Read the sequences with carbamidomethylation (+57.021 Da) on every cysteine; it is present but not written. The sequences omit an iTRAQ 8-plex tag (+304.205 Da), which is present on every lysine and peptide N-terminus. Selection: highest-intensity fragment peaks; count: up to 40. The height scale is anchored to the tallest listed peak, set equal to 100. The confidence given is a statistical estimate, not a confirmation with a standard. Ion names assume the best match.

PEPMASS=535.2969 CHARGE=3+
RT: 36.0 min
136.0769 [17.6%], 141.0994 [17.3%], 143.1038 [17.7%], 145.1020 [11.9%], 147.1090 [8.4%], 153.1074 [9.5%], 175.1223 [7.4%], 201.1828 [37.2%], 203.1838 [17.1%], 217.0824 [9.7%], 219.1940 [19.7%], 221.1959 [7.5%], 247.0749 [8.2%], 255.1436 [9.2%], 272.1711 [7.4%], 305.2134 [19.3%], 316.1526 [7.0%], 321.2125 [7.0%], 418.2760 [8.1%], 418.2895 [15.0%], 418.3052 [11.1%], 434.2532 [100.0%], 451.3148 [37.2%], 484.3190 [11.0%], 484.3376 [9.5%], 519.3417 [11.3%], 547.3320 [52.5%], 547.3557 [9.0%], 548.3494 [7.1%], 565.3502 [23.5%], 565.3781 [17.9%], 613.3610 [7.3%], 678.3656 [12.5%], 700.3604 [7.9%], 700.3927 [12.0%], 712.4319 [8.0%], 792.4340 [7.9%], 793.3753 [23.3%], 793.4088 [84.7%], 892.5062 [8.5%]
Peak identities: 451.3148 = y1+ +K | 565.3502 = y2+ +N | 712.4319 = y3+ +F | 434.2532 = b1+ +E | 547.3320 = b2+ +I | 678.3656 = b3+ +M | 793.4088 = b4+ +D | 519.3417 = a2+ | 247.0749 = int MD | 305.2134 = cleaved tag
Proposed sequence: EIMDVFNK
Chance of being right: 99%
PTMs: only the fixed ones | Elemental formula: C58[13C]14H118N16[15N]2O20S | Share of listed intensity explained: 49% | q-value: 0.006 | Protein match: Protein TIC 40, chloroplastic (Ahy_B01g051547, A0A445AM53) | Position in protein: 414-421 | Species: Arachis hypogaea | Precursor neutral mass: 1602.869 Da

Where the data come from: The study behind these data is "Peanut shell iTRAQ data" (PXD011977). Organism(s): Arachis hypogaea. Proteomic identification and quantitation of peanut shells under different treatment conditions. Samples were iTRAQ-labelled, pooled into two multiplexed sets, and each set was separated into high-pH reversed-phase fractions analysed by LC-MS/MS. Recorded for this sample: run type: fraction series; material: shell; extract: high-pH reversed-phase peptide fraction; itraq channels: mixed treatment conditions. Enzymatic digestion was performed using trypsin. Data acquired on TripleTOF 5600.